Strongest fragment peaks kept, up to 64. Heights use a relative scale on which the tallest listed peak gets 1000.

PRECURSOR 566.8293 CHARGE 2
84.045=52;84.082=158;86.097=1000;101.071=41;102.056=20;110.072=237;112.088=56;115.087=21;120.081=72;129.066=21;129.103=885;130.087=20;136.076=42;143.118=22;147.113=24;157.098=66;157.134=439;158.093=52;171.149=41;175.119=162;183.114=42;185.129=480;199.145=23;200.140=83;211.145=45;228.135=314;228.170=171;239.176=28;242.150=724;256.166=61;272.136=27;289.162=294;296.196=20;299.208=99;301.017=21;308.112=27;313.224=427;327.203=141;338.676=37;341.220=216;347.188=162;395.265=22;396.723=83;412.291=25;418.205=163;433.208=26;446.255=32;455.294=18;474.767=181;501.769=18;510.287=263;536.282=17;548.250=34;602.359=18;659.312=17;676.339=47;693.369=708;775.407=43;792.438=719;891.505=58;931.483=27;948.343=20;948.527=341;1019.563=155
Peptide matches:
- IAGVVKFEGGR 99%
Calculated monoisotopic mass: 1131.6400 Da | Intensity explained: 91% | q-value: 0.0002 | Protein's organism: Nitrospira moscoviensis | Measured neutral mass: 1131.644 Da | Residues the ladder does not order: K6-F7
Ion assignments:
84.045=52 [E-H2O immonium];84.082=158 [K-NH3 immonium];86.097=1000 [L/I immonium];101.071=41 [int. AG-CO];102.056=20 [E immonium];110.072=237 [none];112.088=56 [R-NH3 immonium];115.087=21 [none];120.081=72 [F immonium];129.066=21 [int. AG];129.103=885 [int. GV-CO];130.087=20 [none];136.076=42 [none];143.118=22 [none];147.113=24 [none];157.098=66 [int. GV];157.134=439 [a2];158.093=52 [y1-NH3];171.149=41 [int. VV-CO];175.119=162 [y1];183.114=42 [none];185.129=480 [b2];199.145=23 [int. VV];200.140=83 [none];211.145=45 [none];228.135=314 [int. AGV];228.170=171 [int. VK];239.176=28 [none];242.150=724 [b3];256.166=61 [int. GVV];272.136=27 [y3-NH3];289.162=294 [y3];296.196=20 [none];299.208=99 [none];301.017=21 [none];308.112=27 [none];313.224=427 [a4];327.203=141 [int. AGVV];338.676=37 [y6-NH3++];341.220=216 [b4];347.188=162 [y6++];395.265=22 [none];396.723=83 [y7++];412.291=25 [none];418.205=163 [y4];433.208=26 [none];446.255=32 [y8++];455.294=18 [none];474.767=181 [y9++];501.769=18 [y10-NH3++];510.287=263 [y10++];536.282=17 [none];548.250=34 [y5-NH3];602.359=18 [none];659.312=17 [none];676.339=47 [y6-NH3];693.369=708 [y6];775.407=43 [y7-NH3];792.438=719 [y7];891.505=58 [y8];931.483=27 [none];948.343=20 [none];948.527=341 [y9];1019.563=155 [y10]

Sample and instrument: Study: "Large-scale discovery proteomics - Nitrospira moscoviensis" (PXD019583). Source organism: Nitrospira moscoviensis. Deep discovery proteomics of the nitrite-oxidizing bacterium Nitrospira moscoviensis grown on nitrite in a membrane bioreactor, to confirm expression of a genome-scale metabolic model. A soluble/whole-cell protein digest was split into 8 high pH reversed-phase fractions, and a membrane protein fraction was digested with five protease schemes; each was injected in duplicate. Conditions of this sample: strain: M-1; genome: NZ_CP011801.1; material: cells; medium: NOB mineral salts medium with nitrite; setting: membrane bioreactor, steady state; extract: membrane protein fraction (DDM solubilised). The proteins underwent trypsin digestion. The measurements were made on Q Exactive.